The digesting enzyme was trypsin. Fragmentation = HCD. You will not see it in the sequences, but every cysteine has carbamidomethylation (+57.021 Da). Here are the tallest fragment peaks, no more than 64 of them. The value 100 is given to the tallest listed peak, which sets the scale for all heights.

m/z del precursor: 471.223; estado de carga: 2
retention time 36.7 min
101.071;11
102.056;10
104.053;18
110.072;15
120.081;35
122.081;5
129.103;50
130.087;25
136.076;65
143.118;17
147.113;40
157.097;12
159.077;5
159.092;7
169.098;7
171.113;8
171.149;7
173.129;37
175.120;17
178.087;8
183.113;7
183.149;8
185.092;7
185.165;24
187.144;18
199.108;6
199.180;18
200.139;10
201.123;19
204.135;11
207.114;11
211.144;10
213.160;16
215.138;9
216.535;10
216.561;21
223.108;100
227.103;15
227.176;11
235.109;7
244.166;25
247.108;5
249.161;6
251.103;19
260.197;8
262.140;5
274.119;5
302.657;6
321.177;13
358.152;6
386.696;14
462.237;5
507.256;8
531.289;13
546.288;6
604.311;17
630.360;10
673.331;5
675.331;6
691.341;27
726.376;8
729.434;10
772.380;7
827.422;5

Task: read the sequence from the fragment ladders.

Converting the precursor at m/z 471.223 (2+) to neutral mass gives 940.431 Da.

y series from the C-terminal end, starting value H2O + H+ (19.018):
y1 147.113: +128.095 = K
y3 321.177: +174.064 = a gap consistent with S + S
y4 507.256: +186.079 = W
y5 604.311: +97.055 = P
y6 691.341: +87.030 = S
Remainder from the last y ion to MH+: 250.10 = possibly S + Y (order not shown)

Putting the steps together: [gap 250.10]SPW[gap 174.064]K. This is not a full sequence.

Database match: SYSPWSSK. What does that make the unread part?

250.10: SY, 250.095 by calculation
174.064: SS, 174.064 by calculation
The peptide's calculated mass is 940.429 Da.

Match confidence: 99%
Peaks accounted for: 147.113 y1, 321.177 y3, 507.256 y4, 604.311 y5, 302.657 y5++, 691.341 y6, 251.103 b2, 129.103 y1-H2O, 130.087 y1-NH3, 673.331 y6-H2O, 223.108 a2, 136.076 imm Y, 159.092 imm W